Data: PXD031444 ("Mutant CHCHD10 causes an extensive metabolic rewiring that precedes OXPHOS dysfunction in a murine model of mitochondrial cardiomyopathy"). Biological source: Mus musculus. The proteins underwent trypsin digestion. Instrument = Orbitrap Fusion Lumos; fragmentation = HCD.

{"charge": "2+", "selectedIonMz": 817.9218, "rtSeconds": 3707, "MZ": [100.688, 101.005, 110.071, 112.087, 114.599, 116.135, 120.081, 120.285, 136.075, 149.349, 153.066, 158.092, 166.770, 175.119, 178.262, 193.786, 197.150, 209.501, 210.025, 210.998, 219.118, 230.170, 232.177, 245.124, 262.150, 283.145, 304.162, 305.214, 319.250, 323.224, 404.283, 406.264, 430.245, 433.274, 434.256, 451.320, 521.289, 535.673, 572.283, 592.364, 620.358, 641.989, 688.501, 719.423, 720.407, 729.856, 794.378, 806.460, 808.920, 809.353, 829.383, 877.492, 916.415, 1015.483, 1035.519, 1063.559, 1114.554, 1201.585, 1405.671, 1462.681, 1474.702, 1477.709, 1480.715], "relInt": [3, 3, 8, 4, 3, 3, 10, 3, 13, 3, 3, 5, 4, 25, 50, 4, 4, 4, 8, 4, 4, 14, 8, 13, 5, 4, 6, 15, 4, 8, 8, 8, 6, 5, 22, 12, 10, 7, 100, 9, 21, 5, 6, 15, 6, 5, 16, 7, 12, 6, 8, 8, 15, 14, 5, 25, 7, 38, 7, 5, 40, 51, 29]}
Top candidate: (+304.21)-ESVVSAADYFSR (prob. 99%)
PTMs: a TMTpro tag on the N-terminus | Theoretical neutral mass: 1633.8272 Da | Explained intensity: 52% | Bond coverage: 9 of 11 | From protein: Leucine-rich repeat flightless-interacting protein 2 (Lrrfip2, A0A668KLE1) | Position in protein: 260-271 | Residues whose order the peaks leave open: A7-D8, Y9-F10
Peaks accounted for: 112.087: immonium R-NH3; 120.081: immonium F; 136.075: immonium Y; 158.092: y1-NH3+; 175.119: y1+; 245.124: y2-NH3+; 262.150: y2+; 305.214: tag ion; 406.264: a1+; 434.256: b1+; 521.289: b2+; 572.283: y4+; 592.364: a3+; 620.358: b3+; 719.423: b4+; 806.460: b5+; 808.920: p-H2O++; 829.383: y7+; 877.492: b6+; 916.415: y8+; 1015.483: y9+; 1063.559: b8+; 1114.554: y10+; 1201.585: y11+